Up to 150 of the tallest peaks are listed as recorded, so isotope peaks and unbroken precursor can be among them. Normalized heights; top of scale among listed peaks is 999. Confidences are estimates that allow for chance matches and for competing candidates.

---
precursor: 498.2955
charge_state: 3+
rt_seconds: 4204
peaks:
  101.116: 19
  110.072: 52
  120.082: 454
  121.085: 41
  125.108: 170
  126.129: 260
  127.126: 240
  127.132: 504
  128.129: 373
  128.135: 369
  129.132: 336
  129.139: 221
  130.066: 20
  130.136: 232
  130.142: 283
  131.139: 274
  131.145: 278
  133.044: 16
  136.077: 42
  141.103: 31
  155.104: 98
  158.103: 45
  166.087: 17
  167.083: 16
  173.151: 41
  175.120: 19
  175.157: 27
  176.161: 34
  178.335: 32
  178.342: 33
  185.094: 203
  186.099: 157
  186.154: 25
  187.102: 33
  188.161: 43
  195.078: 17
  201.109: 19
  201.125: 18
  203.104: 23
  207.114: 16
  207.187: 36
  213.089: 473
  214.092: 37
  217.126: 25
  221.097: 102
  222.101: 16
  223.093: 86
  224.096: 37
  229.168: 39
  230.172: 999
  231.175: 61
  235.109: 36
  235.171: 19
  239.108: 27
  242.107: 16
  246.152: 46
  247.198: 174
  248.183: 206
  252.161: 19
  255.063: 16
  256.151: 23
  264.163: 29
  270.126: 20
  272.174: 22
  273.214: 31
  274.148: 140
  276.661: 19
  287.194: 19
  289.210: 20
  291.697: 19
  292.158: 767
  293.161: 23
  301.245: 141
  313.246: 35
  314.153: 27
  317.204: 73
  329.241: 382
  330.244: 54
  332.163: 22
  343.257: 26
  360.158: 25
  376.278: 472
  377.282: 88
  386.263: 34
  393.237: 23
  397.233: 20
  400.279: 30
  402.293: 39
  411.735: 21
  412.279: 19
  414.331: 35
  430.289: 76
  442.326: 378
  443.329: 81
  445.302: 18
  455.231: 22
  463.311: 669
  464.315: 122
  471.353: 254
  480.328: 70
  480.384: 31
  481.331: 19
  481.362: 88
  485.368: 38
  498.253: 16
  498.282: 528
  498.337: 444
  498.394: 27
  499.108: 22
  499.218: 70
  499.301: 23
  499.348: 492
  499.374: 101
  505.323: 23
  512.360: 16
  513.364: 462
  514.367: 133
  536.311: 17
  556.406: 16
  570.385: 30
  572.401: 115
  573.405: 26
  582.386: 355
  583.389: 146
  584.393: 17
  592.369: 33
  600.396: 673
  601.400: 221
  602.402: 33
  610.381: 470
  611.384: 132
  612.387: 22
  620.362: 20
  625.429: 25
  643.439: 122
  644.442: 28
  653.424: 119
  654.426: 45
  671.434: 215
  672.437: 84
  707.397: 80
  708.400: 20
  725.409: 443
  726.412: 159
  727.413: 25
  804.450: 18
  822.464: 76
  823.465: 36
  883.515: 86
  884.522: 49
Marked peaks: 120.082 imm F | 121.085 imm F isotope | 126.129 reporter ion | 127.126 reporter ion | 127.132 reporter ion | 128.129 reporter ion | 128.135 reporter ion | 129.132 reporter ion | 129.139 reporter ion | 130.136 reporter ion | 130.142 reporter ion | 131.139 reporter ion | 131.145 reporter ion | 185.094 internal PD-CO | 207.114 internal FS-CO | 213.089 internal PD | 214.092 internal PD isotope | 230.172 intact tag | 231.175 intact tag isotope | 235.109 internal FS | 301.245 a1+ | 329.241 b1+ | 330.244 b1+ isotope | 360.158 internal PDF | 376.278 y1+ | 377.282 y1+ isotope | 411.735 y5++ | 414.331 a2+ | 442.326 b2+ | 443.329 b2+ isotope | 445.302 y2-H2O+ | 463.311 y2+ | 464.315 y2+ isotope | 485.368 a3+ | 513.364 b3+ | 514.367 b3+ isotope | 572.401 a4+ | 573.405 a4+ isotope | 582.386 b4-H2O+ | 583.389 b4-H2O+ isotope | 584.393 b4-H2O+ 2nd isotope | 592.369 y3-H2O+ | 600.396 b4+ | 601.400 b4+ isotope | 602.402 b4+ 2nd isotope | 610.381 y3+ | 611.384 y3+ isotope | 612.387 y3+ 2nd isotope | 643.439 a5+ | 644.442 a5+ isotope | 653.424 b5-H2O+ | 654.426 b5-H2O+ isotope | 671.434 b5+ | 672.437 b5+ isotope | 707.397 y4-H2O+ | 708.400 y4-H2O+ isotope | 725.409 y4+ | 726.412 y4+ isotope | 727.413 y4+ 2nd isotope | 804.450 y5-H2O+ | 822.464 y5+ | 823.465 y5+ isotope | 883.515 b7+ | 884.522 b7+ isotope
Candidate: (tmt)-VLASAPDFSK(tmt) 0.99
PTMs: a TMT 6/10/11-plex tag on the N-terminus and a TMT 6/10/11-plex tag on K10 | Error: -3.7 ppm | Explained intensity: 68% | Cleavages seen: 9 of 9 | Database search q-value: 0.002 | Neutral mass: 1491.865 Da

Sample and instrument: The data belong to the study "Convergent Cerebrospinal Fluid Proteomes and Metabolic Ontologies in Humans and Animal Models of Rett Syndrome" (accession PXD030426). Species listed for the study: Homo sapiens and Rattus norvegicus. Proteins were subjected to digestion with trypsin. Instrument used: Orbitrap Fusion Lumos. Fragmentation used: HCD.